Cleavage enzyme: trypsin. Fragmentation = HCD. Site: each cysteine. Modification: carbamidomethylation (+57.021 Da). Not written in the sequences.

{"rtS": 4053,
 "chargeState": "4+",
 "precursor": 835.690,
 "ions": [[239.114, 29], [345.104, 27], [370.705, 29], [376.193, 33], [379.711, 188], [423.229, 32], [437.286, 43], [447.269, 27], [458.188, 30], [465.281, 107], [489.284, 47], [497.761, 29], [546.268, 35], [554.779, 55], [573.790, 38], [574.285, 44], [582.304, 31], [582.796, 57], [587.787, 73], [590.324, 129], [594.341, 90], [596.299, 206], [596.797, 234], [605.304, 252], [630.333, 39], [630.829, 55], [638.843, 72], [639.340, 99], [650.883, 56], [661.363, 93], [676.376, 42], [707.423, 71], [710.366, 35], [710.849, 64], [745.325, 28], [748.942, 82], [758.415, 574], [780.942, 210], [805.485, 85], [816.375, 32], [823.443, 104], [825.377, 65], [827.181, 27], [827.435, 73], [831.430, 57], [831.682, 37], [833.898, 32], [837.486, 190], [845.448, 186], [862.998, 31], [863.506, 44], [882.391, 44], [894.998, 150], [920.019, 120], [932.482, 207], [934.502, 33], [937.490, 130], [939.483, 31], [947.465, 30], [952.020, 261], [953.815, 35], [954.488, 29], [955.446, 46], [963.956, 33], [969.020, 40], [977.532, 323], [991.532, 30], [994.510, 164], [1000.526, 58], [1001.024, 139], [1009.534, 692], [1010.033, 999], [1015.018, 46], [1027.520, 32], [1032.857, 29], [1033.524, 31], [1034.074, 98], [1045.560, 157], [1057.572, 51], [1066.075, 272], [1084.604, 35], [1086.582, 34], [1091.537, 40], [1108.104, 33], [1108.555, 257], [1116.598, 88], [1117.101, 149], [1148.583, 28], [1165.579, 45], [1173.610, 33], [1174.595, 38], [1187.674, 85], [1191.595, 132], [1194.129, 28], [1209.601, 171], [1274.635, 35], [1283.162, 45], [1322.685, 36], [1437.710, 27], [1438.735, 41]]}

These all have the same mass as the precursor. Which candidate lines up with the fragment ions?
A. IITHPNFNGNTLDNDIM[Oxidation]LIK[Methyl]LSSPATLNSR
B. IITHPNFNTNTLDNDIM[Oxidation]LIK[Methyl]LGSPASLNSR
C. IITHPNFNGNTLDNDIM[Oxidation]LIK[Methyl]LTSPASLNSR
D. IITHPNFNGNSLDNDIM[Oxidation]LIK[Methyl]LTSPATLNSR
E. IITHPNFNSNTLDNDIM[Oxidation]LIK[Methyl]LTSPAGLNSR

A = IITHPNFNGNTLDNDIM[Oxidation]LIK[Methyl]LSSPATLNSR. For the b and y ions, the match counts are 35 for A, 7 for B, 31 for C, 18 for D and 7 for E.

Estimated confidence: 99%
Assigned peaks:
ion	m/z
y3	376.193
y5	590.324
y6	661.363
y7	758.415
y7++	379.711
y8	845.448
y8++	423.229
y9	932.482
y10	1045.560
y11	1187.674
y11++	594.341
y12++	650.883
y13++	707.423
y14++	780.942
y15++	837.486
y16++	894.998
y17++	952.020
y18++	1009.534
y19++	1066.075
y20++	1116.598
y21++	1173.610
b4	465.281
b6	676.376
b7	823.443
b8	937.490
b9	994.510
b9++	497.761
b10	1108.555
b10++	554.779
b11	1209.601
b11++	605.304
b12	1322.685
b13	1437.710
b15++	833.898
b17++	963.956
y7-H2O++	370.705
y8-H2O	827.435
y14-CH4SO++	748.942
y15-CH4SO++	805.485
y16-CH4SO++	862.998
y17-CH4SO++	920.019
y18-CH4SO++	977.532
y18-H2O++	1000.526
y18-NH3++	1001.024
y19-CH4SO++	1034.074
y20-CH4SO++	1084.604
b4-H2O	447.269
b10-NH3	1091.537
b10-NH3++	546.268
b11-H2O	1191.595
b11-H2O++	596.299
b11-NH3++	596.797
b13-NH3++	710.849
b15-NH3++	825.377
b17-NH3++	955.446
b23-NH3++	1283.162
a4	437.286
precursor-NH3++++	831.430
int(TH)	239.114
int(DND)	345.104
int(LDND)	458.188
precursor-NH3++++ isotope	831.682
y16-CH4SO++ isotope	863.506
y18++ isotope	1010.033
y20++ isotope	1117.101